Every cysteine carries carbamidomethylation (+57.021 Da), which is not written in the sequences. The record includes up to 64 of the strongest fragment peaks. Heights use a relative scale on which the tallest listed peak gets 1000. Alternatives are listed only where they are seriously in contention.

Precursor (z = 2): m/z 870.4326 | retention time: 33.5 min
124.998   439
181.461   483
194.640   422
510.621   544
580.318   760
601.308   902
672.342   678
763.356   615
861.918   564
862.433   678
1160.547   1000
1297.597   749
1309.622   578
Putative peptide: KSNIHCNTIAPNAGSR
Assignment confidence: 0.90
Modifications: only the fixed ones
Precursor mass error: -1.5 ppm
Share of listed intensity explained: 55%
Backbone bonds with an ion: 4 of 15
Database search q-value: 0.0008
Stretches of unproven order: K1-I4, C6-I9, P11-R16
What each peak is: y6 (601.308), y7 +A (672.342), y11 (1160.547), y12 +H (1297.597), b5 (580.318), p-NH3++ (861.918)

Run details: The study's record names Homo sapiens and Mus musculus. Proteins were subjected to digestion with trypsin. These spectra were measured on Q Exactive.